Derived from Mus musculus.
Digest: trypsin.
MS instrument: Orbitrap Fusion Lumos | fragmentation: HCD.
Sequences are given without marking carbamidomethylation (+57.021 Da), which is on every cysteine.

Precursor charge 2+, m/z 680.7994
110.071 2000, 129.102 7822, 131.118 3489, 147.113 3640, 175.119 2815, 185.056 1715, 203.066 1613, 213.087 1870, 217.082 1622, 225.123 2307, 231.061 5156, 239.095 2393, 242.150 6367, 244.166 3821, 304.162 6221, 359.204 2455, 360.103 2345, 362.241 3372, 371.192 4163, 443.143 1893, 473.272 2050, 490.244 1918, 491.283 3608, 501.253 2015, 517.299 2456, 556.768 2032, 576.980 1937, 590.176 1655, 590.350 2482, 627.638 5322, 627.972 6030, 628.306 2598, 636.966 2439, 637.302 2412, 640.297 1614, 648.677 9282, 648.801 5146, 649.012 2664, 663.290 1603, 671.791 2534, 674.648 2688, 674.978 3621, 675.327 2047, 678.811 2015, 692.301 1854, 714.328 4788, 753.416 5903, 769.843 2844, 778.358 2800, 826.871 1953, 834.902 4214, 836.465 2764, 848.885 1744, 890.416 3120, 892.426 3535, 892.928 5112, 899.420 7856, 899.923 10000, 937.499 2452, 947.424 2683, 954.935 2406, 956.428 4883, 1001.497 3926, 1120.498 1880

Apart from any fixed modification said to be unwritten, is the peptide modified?
Yes, it is modified: oxidation on M5.

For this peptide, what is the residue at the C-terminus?
K (lysine).

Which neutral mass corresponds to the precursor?
1359.584 Da [(m/z − 1.00728) × 2].

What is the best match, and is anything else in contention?
DDETM(ox)YVESKK
Probability: 0.99

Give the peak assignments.
  129.10 y1-H2O
  753.42 y6
  231.06 b2
  648.80 precursor-CH4SO++
  1001.50 y8
  147.11 y1
  491.28 y4
  362.24 y3
  671.79 precursor-H2O++
  590.35 y5
  937.50 y8-CH4SO
  360.10 b3
  473.27 y4-H2O
  556.77 y9-H2O++
  501.25 y8++
  443.14 b4-H2O
  590.18 b5-H2O
  203.07 a2

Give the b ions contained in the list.
b2 and b3.

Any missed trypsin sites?
1 altogether: after K10.

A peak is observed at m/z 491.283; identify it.
m/z 491.283, ion y4, the last 4 residues (ESKK), charge 1+.